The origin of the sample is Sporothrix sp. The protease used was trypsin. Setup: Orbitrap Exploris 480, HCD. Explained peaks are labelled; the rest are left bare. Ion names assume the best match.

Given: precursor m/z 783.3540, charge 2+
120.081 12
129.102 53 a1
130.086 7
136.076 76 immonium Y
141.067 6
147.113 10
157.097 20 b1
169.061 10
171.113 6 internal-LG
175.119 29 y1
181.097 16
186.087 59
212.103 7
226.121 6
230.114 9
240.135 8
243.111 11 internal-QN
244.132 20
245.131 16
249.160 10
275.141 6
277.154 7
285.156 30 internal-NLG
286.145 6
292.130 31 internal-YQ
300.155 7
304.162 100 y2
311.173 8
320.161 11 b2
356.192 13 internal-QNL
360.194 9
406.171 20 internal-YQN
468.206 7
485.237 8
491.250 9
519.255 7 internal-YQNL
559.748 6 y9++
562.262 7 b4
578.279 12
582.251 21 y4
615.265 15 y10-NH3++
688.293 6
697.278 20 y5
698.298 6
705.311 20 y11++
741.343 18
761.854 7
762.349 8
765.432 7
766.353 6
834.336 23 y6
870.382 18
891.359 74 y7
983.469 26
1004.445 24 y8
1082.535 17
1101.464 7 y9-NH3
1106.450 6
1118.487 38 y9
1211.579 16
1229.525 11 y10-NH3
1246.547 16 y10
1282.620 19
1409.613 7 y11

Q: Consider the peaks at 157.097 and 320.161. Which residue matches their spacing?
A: Peak-to-peak difference 163.064; matches tyrosine (Y), residue mass 163.063.

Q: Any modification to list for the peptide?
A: Yes. The peptide carries the following: carbamylation on the N-terminus.

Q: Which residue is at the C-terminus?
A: It is arginine (R).

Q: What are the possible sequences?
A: [Carbamyl]-IYQNLGHDYDER
Conf.: high, 90%

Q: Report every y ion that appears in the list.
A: y1, y2, y4, y5, y6, y7, y8, y9, y10 and y11.

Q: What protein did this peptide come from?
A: Prohibitin (PHB1, A0ABP0AQ58, Sporothrix eucalyptigena), residues 105 to 116 (other genes whose proteins hold it: 1).